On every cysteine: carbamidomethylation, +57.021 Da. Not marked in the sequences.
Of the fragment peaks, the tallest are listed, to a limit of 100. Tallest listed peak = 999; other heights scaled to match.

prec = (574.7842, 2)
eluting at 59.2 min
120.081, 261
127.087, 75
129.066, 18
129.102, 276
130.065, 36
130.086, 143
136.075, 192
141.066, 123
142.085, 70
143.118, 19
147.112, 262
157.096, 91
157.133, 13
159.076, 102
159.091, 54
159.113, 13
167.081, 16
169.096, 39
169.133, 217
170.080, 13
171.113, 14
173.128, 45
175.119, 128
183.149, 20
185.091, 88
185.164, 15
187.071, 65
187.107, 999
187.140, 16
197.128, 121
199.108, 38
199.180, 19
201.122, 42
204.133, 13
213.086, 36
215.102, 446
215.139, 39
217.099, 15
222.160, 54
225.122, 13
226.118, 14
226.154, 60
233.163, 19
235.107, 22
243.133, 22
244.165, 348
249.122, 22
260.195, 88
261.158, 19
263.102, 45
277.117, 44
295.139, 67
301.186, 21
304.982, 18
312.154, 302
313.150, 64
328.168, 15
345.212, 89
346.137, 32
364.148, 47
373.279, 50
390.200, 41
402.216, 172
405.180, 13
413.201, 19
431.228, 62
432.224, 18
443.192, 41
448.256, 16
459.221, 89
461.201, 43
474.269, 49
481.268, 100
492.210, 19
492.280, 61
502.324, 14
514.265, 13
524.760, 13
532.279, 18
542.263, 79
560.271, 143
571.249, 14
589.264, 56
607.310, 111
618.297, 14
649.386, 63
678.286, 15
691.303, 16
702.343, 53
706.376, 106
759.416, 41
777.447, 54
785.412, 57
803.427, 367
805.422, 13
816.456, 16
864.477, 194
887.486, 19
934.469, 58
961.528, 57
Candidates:
  DVMPVDFTPK	0.99
Mods: none
Molecular formula: C52H81N11O16S
Calculated monoisotopic mass: 1147.5583 Da
Mass error: -3.9 ppm
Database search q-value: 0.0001
From protein: G patch domain-containing protein 1 (Gpatch1, Q9DBM1)
Location: 221-230
Observed mass: 1147.554 Da
Assigned peaks:
187.11	a2
215.10	b2
803.43	y7
244.17	y2
312.15	PVD internal
129.10	y1-H2O
147.11	y1
120.08	immonium F
169.13	PV-CO internal
402.22	y7++
130.09	y1-NH3
560.27	PVDFT internal
197.13	PV internal
607.31	y5
706.38	y6
459.22	y8-NH3++
345.21	y3
542.26	b5
492.28	y4
226.15	y2-H2O
934.47	y8
785.41	y7-H2O
474.27	y4-H2O
364.15	DFT internal
263.10	DF internal
461.20	DFTP internal
443.19	b4
199.11	TP internal
346.14	DFT-H2O internal
235.11	DF-CO internal
249.12	FT internal
328.17	VMP internal
171.11	TP-CO internal
514.27	a5

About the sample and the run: The sample was sourced from Mus musculus. Sample details: material: male germ cells; fraction: fraction 2. The enzyme used for digestion was trypsin. Instrument used: Q Exactive HF. Fragmentation used: HCD.